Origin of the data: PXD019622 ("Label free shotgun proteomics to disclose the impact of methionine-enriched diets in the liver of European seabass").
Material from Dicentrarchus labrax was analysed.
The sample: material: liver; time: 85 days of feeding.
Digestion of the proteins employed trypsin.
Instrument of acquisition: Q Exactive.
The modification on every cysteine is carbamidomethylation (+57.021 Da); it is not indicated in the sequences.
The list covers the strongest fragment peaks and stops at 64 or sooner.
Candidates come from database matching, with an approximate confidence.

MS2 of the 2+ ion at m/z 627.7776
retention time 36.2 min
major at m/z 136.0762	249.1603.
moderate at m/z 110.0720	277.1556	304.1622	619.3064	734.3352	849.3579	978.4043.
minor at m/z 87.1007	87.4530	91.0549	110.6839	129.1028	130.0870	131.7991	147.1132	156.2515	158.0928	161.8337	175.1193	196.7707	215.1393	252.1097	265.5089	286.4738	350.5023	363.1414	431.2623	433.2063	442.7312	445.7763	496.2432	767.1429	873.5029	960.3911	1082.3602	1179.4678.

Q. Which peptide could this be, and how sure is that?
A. YLEDDSVEER
Conf.: confident, 99%

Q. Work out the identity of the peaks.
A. 175.1193 is y1, 304.1622 is y2, 433.2063 is y3, 619.3064 is y5, 734.3352 is y6, 849.3579 is y7, 978.4043 is y8, 277.1556 is b2, 158.0928 is y1-NH3, 960.3911 is y8-H2O, 249.1603 is a2, 136.0762 is imm Y

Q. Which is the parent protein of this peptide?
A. pancreatic elastase (ELA3, E6ZF37), residues 24 to 33.

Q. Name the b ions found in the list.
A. b2.

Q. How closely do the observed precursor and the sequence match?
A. The theoretical m/z is 627.7779, which gives an error of -0.4 ppm.

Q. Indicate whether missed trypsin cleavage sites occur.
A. It has none.